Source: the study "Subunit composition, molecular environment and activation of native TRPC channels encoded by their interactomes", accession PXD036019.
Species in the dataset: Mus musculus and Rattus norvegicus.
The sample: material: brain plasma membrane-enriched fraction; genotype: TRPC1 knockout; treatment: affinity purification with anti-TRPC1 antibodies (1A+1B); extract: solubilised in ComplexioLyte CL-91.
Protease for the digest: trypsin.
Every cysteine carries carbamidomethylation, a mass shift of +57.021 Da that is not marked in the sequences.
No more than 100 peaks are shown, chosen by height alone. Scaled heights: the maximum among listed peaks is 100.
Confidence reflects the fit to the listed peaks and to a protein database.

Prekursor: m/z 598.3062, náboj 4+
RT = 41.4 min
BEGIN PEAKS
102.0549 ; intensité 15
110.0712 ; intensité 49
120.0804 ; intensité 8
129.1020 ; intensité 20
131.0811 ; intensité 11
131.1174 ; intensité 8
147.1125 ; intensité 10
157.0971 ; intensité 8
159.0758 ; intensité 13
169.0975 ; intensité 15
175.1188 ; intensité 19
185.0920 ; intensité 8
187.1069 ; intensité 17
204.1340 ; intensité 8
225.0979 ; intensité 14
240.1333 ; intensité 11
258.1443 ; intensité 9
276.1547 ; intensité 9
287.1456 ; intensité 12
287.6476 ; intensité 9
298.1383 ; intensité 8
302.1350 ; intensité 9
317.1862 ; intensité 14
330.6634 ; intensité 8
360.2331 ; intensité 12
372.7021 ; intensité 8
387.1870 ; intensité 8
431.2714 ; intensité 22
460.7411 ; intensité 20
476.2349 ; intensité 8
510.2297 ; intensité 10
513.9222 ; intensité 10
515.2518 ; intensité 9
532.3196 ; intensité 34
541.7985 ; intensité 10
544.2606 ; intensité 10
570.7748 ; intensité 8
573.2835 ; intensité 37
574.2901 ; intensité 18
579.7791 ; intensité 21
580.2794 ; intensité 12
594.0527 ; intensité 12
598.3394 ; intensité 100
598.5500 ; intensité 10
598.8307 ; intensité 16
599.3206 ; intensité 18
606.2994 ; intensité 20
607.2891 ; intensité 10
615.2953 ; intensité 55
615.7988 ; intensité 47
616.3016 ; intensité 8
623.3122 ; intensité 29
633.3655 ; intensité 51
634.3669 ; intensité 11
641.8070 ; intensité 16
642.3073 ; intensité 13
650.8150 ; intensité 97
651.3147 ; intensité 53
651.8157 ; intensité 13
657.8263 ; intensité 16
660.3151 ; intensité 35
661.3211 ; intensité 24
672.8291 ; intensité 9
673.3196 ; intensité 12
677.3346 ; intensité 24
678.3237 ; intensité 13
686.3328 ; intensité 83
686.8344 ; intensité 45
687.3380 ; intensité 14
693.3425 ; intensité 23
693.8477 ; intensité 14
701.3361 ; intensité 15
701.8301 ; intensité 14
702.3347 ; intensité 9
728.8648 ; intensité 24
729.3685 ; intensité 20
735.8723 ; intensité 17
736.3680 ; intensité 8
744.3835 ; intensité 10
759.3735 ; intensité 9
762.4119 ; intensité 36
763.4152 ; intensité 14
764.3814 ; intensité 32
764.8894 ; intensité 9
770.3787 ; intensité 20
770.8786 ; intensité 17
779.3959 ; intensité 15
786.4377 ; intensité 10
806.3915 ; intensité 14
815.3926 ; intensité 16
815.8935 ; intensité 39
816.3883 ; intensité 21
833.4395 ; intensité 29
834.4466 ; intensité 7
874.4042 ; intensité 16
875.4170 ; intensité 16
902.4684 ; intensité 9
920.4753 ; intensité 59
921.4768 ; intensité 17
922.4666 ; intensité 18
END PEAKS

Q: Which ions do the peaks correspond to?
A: 175.1188 y1 +R, 360.2331 y3 +GK, 431.2714 y4 +A, 532.3196 y5 +T, 633.3655 y6 +T, 317.1862 y6(2+), 762.4119 y7 +E, 833.4395 y8 +A, 920.4753 y9 +S, 460.7411 y9(2+), 225.0979 b2 +HS, 510.2297 b5 +DVA, 623.3122 b6 +L, 544.2606 b10(2+), 579.7791 b11(2+) +A, 615.2953 b12(2+) +A, 650.8150 b13(2+) +A, 686.3328 b14(2+) +A, 735.8723 b15(2+) +V, 372.7021 y7-H2O(2+), 902.4684 y9-H2O, 570.7748 b11-H2O(2+), 606.2994 b12-H2O(2+), 641.8070 b13-H2O(2+), 677.3346 b14-H2O(2+), 770.3787 b16-H2O(2+), 594.0527 prec-NH3(4+), 131.0811 internal SA-CO, 159.0758 internal SA, 169.0975 internal VS-H2O, 187.1069 internal VS, 240.1333 internal AVS-H2O, 258.1443 internal AVS, 302.1350 internal SDV, 387.1870 internal VSAE, 607.2891 internal PHTEAA, 102.0549 E immonium, 110.0712 H immonium, 580.2794 b11(2+) 13C, 615.7988 b12(2+) 13C, 616.3016 b12(2+) 13C2, 634.3669 y6 13C, 642.3073 b13-H2O(2+) 13C, 651.3147 b13(2+) 13C, 651.8157 b13(2+) 13C2, 686.8344 b14(2+) 13C, 687.3380 b14(2+) 13C2, 736.3680 b15(2+) 13C, 763.4152 y7 13C, 770.8786 b16-H2O(2+) 13C, 834.4466 y8 13C, 921.4768 y9 13C, 922.4666 y9 13C2

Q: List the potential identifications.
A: HSDVALPHTEAAAAVSAETTAGKR
Confidence in the match: 0.99

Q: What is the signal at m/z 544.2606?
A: mz=544.2606; ion=b10(2+); description=the first 10 residues (HSDVALPHTE), charge 2+

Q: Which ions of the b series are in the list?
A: b2, b5, b6, b10, b11, b12, b13, b14 and b15.

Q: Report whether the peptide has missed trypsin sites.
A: Uncut after K23; total 1.